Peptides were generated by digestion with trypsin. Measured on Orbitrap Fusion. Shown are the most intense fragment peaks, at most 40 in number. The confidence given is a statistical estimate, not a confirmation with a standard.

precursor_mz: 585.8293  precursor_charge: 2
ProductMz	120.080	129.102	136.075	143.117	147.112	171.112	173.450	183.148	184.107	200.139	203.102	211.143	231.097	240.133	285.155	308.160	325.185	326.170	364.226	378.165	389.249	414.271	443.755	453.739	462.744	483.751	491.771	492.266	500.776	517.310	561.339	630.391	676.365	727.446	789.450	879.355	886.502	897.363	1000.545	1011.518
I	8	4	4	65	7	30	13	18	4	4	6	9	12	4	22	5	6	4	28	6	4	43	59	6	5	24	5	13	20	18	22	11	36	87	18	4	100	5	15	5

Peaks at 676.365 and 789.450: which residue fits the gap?
Measured gap 113.085 versus residue mass 113.084: a match to leucine or isoleucine (L/I).

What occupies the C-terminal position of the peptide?
Lysine, symbol K.

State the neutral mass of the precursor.
The expression (m/z − 1.00728) × 2 evaluates to 1169.644 Da.

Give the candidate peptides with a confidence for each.
GINPIDFPGLK
Est. probability: 99%

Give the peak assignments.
{"147.112": "y1", "414.271": "y4", "561.339": "y5", "676.365": "y6", "789.450": "y7", "886.502": "y8", "443.755": "y8++", "1000.545": "y9", "500.776": "y9++", "171.112": "b2", "285.155": "b3", "129.102": "y1-H2O", "491.771": "y9-H2O++", "492.266": "y9-NH3++", "143.117": "a2", "183.148": "internal PI-CO", "211.143": "internal PI", "325.185": "internal INP", "326.170": "internal PID", "120.080": "immonium F"}
Probable second peptide in the scan: TEFYSEGTIPLQTLR [z=3] - b2 231.097, b3 378.165, y3 389.249, y4 517.310, y5 630.391, y6 727.446